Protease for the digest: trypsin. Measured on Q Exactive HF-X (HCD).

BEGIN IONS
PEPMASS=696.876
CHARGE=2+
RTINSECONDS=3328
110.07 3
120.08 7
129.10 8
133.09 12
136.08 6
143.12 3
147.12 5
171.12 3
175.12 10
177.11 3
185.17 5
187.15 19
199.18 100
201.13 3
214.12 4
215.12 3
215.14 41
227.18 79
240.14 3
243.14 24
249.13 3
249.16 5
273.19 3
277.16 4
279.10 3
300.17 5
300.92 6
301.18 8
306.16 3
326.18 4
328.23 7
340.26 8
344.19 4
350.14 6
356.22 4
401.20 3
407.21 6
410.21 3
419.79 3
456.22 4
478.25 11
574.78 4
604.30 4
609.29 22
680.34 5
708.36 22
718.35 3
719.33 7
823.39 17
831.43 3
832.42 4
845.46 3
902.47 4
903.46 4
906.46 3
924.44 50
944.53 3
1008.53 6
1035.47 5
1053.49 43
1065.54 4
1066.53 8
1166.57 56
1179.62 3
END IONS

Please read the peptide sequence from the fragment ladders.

The precursor appears at m/z 696.876 with charge 2+; its neutral mass is 1391.737 Da.

y series, reading in from the C-terminus, initial value water plus a proton (19.018):
y1 175.12: +156.10 = R
y2 306.16: +131.04 = M
y3 407.21: +101.05 = T
y4 478.25: +71.04 = A
y5 609.29: +131.04 = M
y6 708.36: +99.07 = V
y7 823.39: +115.03 = D
y8 924.44: +101.05 = T
y9 1053.49: +129.05 = E
y10 1166.57: +113.08 = L/I
Mass difference, last y ion to MH+: 226.17 = possibly L/I + L/I

b series, N-terminal end first, starting from the mass of a proton (1.007):
b2 227.18: +226.17 = possibly L/I + L/I
b3 340.26: +113.08 = L/I

Result: {226.17}LETDVMATMR, incomplete where a mass is shown. Read L as L or I.

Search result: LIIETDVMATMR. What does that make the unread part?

The gap of 226.17 is LI, calculated 226.168.
Peptide mass: 1391.715 Da (calculated).

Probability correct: 99%
Fragment matches: 199.18 -> a2, 227.18 -> b2, 1166.57 -> y10, 924.44 -> y8, 1053.49 -> y9, 215.14 -> int(IE-CO), 243.14 -> int(IE), 609.29 -> y5, 708.36 -> y6, 823.39 -> y7, 478.25 -> y4, 175.12 -> y1, 340.26 -> b3, 407.21 -> y3, 1035.47 -> y9-H2O, 344.19 -> int(IET), 356.22 -> int(IIE), 326.18 -> int(IET-H2O), 574.78 -> y10-H2O++, 306.16 -> y2